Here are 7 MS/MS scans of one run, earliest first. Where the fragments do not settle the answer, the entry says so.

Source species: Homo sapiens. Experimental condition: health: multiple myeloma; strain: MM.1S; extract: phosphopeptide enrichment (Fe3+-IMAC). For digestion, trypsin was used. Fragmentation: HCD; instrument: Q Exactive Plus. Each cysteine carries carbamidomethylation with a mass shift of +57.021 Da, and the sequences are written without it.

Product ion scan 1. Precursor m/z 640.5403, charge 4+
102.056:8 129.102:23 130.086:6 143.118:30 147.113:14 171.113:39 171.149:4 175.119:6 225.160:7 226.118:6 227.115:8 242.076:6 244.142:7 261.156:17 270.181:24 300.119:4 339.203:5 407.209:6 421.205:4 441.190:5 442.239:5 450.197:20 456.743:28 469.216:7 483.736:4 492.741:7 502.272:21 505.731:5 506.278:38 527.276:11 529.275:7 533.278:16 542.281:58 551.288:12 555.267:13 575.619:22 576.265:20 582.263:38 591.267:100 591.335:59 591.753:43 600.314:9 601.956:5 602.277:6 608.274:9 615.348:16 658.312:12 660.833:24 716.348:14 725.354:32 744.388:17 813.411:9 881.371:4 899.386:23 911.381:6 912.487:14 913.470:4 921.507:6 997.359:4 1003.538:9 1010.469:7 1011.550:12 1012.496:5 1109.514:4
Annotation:
ion	m/z
y1+ +K	147.113
y8+	1003.538
y8++	502.272
y11++ +STE	660.833
y12++ +E	725.354
b2+ +SR	244.142
b4+ +PT	442.239
b5+ +S	529.275
b6+ +E	658.312
b9+ +GS[Phospho]D	997.359
y1-H2O+	129.102
y1-NH3+	130.086
y12-H2O++	716.348
y18-H3PO4++	1010.469
y20-H3PO4++	1109.514
b2-NH3+	227.115
b9-H3PO4+	899.386
b9-H3PO4++	450.197
Imm-E	102.056
Match: SRPTSEGS[Phospho]DIESTEPQKQCSKK (prob. 0.90)

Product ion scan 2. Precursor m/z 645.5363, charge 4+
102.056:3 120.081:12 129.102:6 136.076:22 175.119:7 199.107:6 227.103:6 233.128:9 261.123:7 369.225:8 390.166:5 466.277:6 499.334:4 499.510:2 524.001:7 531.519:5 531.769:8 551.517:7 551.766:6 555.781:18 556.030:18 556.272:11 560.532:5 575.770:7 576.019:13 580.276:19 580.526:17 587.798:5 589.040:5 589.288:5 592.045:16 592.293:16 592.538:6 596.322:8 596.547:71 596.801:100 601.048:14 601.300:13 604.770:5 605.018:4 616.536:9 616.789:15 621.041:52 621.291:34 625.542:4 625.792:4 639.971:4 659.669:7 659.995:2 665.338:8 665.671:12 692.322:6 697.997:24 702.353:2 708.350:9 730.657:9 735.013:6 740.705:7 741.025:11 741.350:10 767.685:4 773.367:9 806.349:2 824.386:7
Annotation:
ion	m/z
y1+ +R	175.119
y3+ +PP	369.225
y4+ +P	466.277
y18+++	730.657
y20++++ +PE	604.770
b2+ +YP	261.123
b3+ +E	390.166
a2+	233.128
prec-H3PO4++++	621.041
Imm-E	102.056
Imm-Y	136.076
y20++++ M+1	605.018
prec-H3PO4++++ M+1	621.291
Match: YPEPERPSS[Phospho]RAS[Phospho]HSSERPPPR (prob. 0.20) or YPEPERPS[Phospho]SRAS[Phospho]HSSERPPPR (prob. 0.15) or YPEPERPS[Phospho]S[Phospho]RASHSSERPPPR (prob. 0.15) or YPEPERPSS[Phospho]RASHSS[Phospho]ERPPPR (prob. 0.05)
The site of the modification is ambiguous.

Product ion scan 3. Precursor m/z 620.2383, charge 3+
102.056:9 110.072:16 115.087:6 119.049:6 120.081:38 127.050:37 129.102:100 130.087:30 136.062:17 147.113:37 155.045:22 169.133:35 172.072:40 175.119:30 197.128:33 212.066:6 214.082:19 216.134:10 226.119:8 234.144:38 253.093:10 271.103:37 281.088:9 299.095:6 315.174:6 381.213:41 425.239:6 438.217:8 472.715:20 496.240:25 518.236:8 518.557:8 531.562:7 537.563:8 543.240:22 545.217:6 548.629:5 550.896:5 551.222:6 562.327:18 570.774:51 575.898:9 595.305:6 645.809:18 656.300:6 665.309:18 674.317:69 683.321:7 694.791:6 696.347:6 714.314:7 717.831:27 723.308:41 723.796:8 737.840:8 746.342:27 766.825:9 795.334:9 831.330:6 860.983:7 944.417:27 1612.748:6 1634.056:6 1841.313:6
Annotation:
ion	m/z
y1+ +K	147.113
y2+ +S	234.144
y3+ +F	381.213
y4+ +D	496.240
y5+ +V	595.305
b2+ +GN	172.072
y1-H2O+	129.102
y1-NH3+	130.087
y2-H2O+	216.134
y12-H3PO4++	694.791
y13-H3PO4++	723.308
y14-H3PO4++	766.825
y15-H3PO4++	795.334
b2-NH3+	155.045
b3-NH3+	212.066
b4-NH3+	299.095
Imm-E	102.056
Imm-F	120.081
Match: GNGSGGS[Phospho]RENS[Phospho]TVDFSK (prob. 0.70) or GNGSGGSRENS[Phospho]T[Phospho]VDFSK (prob. 0.15) or GNGSGGS[Phospho]RENST[Phospho]VDFSK (prob. 0.05)
The site of the modification is ambiguous.

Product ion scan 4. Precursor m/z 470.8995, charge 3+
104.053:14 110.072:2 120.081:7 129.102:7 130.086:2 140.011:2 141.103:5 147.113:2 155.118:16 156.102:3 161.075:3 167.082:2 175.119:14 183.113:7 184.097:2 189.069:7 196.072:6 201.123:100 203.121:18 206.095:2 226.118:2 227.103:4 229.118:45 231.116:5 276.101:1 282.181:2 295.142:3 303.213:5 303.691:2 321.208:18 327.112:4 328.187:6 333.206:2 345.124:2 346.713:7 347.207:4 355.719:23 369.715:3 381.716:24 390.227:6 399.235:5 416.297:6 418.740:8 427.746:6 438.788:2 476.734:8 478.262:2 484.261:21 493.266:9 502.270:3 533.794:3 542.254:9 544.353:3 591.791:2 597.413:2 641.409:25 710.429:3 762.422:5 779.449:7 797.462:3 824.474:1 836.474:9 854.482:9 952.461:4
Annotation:
ion	m/z
y1+ +R	175.119
y2+ +K	303.213
y3+ +L	416.297
y4+ +Q	544.353
y5+ +P	641.409
y5++	321.208
y8+ +GSS[Phospho]	952.461
y8++	476.734
y9++ +M	542.254
y10++ +V	591.791
b2+ +DL	229.118
b3+ +V	328.187
y6-H3PO4+	710.429
y6-H3PO4++	355.719
y7-H3PO4+	797.462
y7-H3PO4++	399.235
y8-H3PO4+	854.482
y8-H3PO4++	427.746
y9-H3PO4++	493.266
a2+	201.123
int. MG-CO	161.075
int. MG	189.069
int. VM-CO	203.121
int. PQ	226.118
int. VM	231.116
int. MGS	276.101
Imm-M	104.053
Match: DLVMGSS[Phospho]PQLKR (prob. 0.98)

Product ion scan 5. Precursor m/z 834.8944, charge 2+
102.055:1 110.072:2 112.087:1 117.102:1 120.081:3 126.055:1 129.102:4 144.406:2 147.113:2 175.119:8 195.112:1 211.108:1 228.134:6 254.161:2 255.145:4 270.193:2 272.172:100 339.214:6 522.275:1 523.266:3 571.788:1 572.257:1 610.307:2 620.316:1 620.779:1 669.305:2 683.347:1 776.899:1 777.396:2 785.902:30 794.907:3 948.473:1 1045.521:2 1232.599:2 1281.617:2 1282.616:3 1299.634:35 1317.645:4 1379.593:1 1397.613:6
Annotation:
ion	m/z
y1+ +R	175.119
y2+ +P	272.172
y12+	1232.599
b2+ +RI	270.193
b13+	1397.613
y2-H2O+	254.161
y2-NH3+	255.145
b3-H3PO4+	339.214
b7-H3PO4+	683.347
b13-H3PO4+	1299.634
b13-H2O+	1379.593
prec-H3PO4++	785.902
Imm-E	102.055
Imm-R-NH3	112.087
Imm-F	120.081
Match: RIS[Phospho]GASELGPFSDPR (prob. 0.85) or RISGAS[Phospho]ELGPFSDPR (prob. 0.05)
The site of the modification is ambiguous.

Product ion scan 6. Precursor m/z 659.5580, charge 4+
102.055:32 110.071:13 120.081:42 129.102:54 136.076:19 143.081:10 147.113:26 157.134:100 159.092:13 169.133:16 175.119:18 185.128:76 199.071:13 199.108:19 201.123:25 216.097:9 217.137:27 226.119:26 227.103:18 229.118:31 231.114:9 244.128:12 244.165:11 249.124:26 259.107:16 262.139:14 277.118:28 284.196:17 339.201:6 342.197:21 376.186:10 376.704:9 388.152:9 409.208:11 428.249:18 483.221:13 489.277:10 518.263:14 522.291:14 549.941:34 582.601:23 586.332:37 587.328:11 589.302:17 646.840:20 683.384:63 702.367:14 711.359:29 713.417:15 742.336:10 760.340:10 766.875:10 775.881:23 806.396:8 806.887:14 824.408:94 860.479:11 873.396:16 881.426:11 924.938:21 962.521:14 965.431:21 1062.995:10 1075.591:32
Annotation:
ion	m/z
y1+ +R	175.119
y4+ +SVQ	489.277
y5+ +P	586.332
y6+ +P	683.384
y6++	342.197
y15++	873.396
y15+++	582.601
b2+ +AL	185.128
b3+ +V	284.196
y7-H3PO4++	376.704
y10-H3PO4++	518.263
y12-H3PO4++	646.840
y13-H3PO4++	711.359
y14-H3PO4++	775.881
y15-H3PO4++	824.408
y16-H3PO4++	881.426
y17-H3PO4++	924.938
y19-H3PO4++	1062.995
a2+	157.134
int. PE-CO	199.108
int. VE-CO	201.123
int. PE	227.103
int. VE	229.118
int. EF-CO	249.124
int. EF-H2O	259.107
int. EF	277.118
int. VEF	376.186
int. PEETRE	742.336
Imm-E	102.055
Imm-F	120.081
Match: ALVEFESNPEETREPGS[Phospho]PPSVQR (prob. 0.98)

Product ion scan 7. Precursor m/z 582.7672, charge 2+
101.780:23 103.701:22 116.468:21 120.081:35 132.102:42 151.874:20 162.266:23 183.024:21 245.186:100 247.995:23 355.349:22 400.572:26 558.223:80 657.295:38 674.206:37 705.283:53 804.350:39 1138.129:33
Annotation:
ion	m/z
y1+ +L	132.102
y2+ +L	245.186
b5+	674.206
Imm-F	120.081
Match: FST[Phospho]EEFVLL (prob. 0.45) or FS[Phospho]TEEFVLL (prob. 0.40)
The site of the modification is ambiguous.